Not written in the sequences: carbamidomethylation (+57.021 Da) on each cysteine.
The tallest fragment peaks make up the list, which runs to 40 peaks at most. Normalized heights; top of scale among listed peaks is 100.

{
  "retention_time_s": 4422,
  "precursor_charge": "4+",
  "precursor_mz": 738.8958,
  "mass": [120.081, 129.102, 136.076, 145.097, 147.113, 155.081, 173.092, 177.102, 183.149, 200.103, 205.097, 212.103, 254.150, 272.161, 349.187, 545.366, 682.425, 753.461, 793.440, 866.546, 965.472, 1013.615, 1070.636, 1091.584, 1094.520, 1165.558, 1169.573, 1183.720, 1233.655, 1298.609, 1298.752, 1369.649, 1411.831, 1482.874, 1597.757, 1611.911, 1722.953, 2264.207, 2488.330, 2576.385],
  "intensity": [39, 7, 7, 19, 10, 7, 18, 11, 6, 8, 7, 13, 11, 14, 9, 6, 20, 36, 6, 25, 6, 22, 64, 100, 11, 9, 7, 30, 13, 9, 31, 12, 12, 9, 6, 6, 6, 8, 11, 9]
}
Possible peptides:
1) ATGFAQLSSHNVQEALDLGFIAHLATIK | 99%
Modified residues: none
Molecular formula: C133H210N36O40
Precursor mass error: +1.2 ppm
Intensity explained: 66%
Bonds covered: 15 of 27
Measured neutral mass: 2951.554 Da
Peak assignments:
147.11 → y1
545.37 → y5
682.43 → y6
753.46 → y7
866.55 → y8
1013.62 → y9
1070.64 → y10
1183.72 → y11
1298.75 → y12
1411.83 → y13
1482.87 → y14
1611.91 → y15
2264.21 → y21
2576.39 → y24
173.09 → b2
129.10 → y1-18
1722.95 → y16-17
2488.33 → y23-17
155.08 → b2-18
212.10 → b3-18
145.10 → a2
177.10 → int(GF-28)
200.10 → int(AQ)
205.10 → int(GF)
120.08 → imm(F)

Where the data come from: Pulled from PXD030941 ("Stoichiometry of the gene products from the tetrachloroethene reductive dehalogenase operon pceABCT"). Digested with trypsin. Acquired on Orbitrap Exploris 480.